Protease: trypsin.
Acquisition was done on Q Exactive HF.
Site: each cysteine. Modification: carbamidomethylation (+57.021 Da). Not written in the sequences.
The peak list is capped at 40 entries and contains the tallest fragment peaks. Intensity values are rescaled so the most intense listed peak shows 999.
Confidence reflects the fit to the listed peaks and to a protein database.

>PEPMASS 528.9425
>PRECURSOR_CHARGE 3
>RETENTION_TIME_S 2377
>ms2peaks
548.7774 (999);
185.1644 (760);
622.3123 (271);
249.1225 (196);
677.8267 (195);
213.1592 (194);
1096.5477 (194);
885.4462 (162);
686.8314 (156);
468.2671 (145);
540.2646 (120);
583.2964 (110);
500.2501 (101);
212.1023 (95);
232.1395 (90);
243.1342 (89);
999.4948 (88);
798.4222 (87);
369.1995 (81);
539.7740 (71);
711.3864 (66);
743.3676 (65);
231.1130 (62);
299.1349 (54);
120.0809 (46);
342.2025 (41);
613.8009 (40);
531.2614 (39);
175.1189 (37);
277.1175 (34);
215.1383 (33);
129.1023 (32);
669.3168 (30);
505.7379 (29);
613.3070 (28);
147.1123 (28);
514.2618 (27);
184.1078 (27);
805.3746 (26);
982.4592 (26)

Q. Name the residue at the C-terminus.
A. The residue is arginine (R).

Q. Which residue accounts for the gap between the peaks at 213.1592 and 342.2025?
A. The residue matching the gap of 129.0433 is glutamate (E), residue mass 129.0426.

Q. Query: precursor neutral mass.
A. By the relation M = (m/z − 1.00728) × 3, M is 1583.806 Da.

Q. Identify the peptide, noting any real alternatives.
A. VIEFPNSSKDVHGR, very high, 99%

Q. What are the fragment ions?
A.
imm F: 120.0809
y1: 175.1189
PN-CO internal: 184.1078
a2: 185.1644
PN internal: 212.1023
b2: 213.1592
IE-CO internal: 215.1383
y2: 232.1395
IE internal: 243.1342
EF-CO internal: 249.1225
EF internal: 277.1175
PNS internal: 299.1349
b3: 342.2025
y3: 369.1995
y4: 468.2671
y9^2: 500.2501
PNSSK internal: 514.2618
y10-H2O^2: 539.7740
y10-NH3^2: 540.2646
y10^2: 548.7774
y5: 583.2964
y11-H2O^2: 613.3070
y11-NH3^2: 613.8009
y11^2: 622.3123
y12-H2O^2: 677.8267
y12^2: 686.8314
y6: 711.3864
y13^2: 743.3676
y7: 798.4222
y8: 885.4462
y9-NH3: 982.4592
y9: 999.4948
y10: 1096.5477

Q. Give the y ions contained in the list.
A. y1, y2, y3, y4, y5, y6, y7, y8, y9, y10, y11, y12 and y13.

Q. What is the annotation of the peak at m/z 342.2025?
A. The ion b3 accounts for m/z 342.2025: the first 3 residues (VIE), charge 1+.

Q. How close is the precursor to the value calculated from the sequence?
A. Since the calculated m/z is 528.9425, the error works out to 0.0 ppm.